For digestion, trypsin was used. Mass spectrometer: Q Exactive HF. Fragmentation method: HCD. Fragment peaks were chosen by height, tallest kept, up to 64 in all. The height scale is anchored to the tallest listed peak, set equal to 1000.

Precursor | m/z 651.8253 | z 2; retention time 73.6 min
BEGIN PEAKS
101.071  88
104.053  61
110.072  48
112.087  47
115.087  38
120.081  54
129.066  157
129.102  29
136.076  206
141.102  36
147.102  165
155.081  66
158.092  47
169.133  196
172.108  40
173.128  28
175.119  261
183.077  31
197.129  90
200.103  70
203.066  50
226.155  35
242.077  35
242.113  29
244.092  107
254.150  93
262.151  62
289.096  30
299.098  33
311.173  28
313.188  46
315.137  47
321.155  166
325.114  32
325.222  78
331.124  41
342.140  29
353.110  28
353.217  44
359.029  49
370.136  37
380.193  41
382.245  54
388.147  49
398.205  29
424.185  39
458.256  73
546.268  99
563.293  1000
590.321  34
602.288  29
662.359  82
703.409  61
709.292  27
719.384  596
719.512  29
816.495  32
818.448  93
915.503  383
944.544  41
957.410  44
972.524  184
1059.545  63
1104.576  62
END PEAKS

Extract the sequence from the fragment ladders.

Precursor: m/z 651.8253; charge: 2+; neutral mass: 1301.636 Da.

Start at 19.018 (water plus a proton) and follow the y series from the C-terminus:
y1 175.119: +156.101 = R
y2 262.151: +87.032 = S
y(n) 563.293: +301.142 = a gap, not read here
y(n) 662.359: +99.066 = V
y(n) 719.384: +57.025 = G
y(n) 818.448: +99.064 = V
y(n) 915.503: +97.055 = P
y(n) 972.524: +57.021 = G
MH+ - last y ion: 330.12 = a gap, not read here

For the b series, read from the N-terminus and start from a proton (1.007):
b(n) 129.066: +128.059 = maybe Q, or A + G; order not shown
b(n) 244.092: +115.026 = D
b(n) 331.124: +87.032 = S
b(n) 388.147: +57.023 = G

Result: [128.059 Da]DSGPVGV[301.142 Da]SR, incomplete where a mass is shown.

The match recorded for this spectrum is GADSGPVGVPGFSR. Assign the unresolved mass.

128.059 Da is GA, whose residues add up to 128.059.
301.142 Da is PGF, whose residues add up to 301.143.
Calculated mass 1301.636 Da; observed 1301.636 Da.

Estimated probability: 0.99
Peak labels:
- y5, 563.293
- y7, 719.384
- y9, 915.503
- y1, 175.119
- internal-PV-CO, 169.133
- y10, 972.524
- b2, 129.066
- b3, 244.092
- y5-NH3, 546.268
- y8, 818.448
- internal-GPV, 254.150
- internal-PV, 197.129
- a2, 101.071
- y6, 662.359
- y9^2, 458.256
- internal-GP, 155.081
- y2, 262.151
- immonium F, 120.081
- internal-DS, 203.066
- b5, 388.147
- y1-NH3, 158.092
- immonium R-NH3, 112.087
- internal-PVGV, 353.217
- b4, 331.124
- b5-H2O, 370.136
- internal-SGP, 242.113
- internal-GPVG, 311.173